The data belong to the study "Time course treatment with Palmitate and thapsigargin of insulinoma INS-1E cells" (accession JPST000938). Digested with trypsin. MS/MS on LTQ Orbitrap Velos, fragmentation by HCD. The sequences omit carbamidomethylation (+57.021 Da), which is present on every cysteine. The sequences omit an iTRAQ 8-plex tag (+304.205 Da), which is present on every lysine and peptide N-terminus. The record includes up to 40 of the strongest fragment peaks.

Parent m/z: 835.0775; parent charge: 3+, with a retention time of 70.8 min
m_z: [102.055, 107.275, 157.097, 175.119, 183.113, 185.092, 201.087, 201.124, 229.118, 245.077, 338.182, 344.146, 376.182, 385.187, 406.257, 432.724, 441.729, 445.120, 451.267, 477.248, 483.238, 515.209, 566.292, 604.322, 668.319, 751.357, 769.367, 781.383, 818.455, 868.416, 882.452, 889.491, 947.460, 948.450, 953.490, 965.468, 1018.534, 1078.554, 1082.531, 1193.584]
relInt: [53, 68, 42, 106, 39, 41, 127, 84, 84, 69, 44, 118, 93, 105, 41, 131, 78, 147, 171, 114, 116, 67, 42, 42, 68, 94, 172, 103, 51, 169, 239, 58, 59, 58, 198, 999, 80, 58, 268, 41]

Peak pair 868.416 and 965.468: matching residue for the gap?
A difference of 97.052 is observed; it matches proline (P), residue mass 97.053.

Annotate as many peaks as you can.
965.468 = y8 | 1082.531 = b7 | 882.452 = b5 | 953.490 = b6 | 769.367 = b4 | 451.267 = y3 | 868.416 = y7 | 201.087 = int AE | 344.146 = int VED | 483.238 = y8^2 | 175.119 = y1 | 781.383 = y6 | 751.357 = b4-18 | 229.118 = int EV | 201.124 = int EV-28 | 1018.534 = b7-64 | 245.077 = int ED | 668.319 = b3 | 515.209 = int PSSQD | 947.460 = y8-18 | 1078.554 = y9 | 889.491 = b6-64 | 948.450 = y8-17 | 102.055 = Imm-E | 818.455 = b5-64 | 338.182 = y2 | 604.322 = b3-64 | 157.097 = int PS-28 | 566.292 = y4 | 406.257 = b1 | 185.092 = int PS | 1193.584 = y10

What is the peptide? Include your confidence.
TM[Oxidation]DTLAEVEDIPSSQDLYR
Estimated confidence: very high, 99%

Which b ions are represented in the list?
b1, b3, b4, b5, b6 and b7.

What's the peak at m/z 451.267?
m/z 451.267 = y3; the last 3 residues (LYR), charge 1+.

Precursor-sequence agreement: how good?
With a calculated m/z of 835.0774, the error comes to +0.2 ppm.

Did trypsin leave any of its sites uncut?
Count: 0.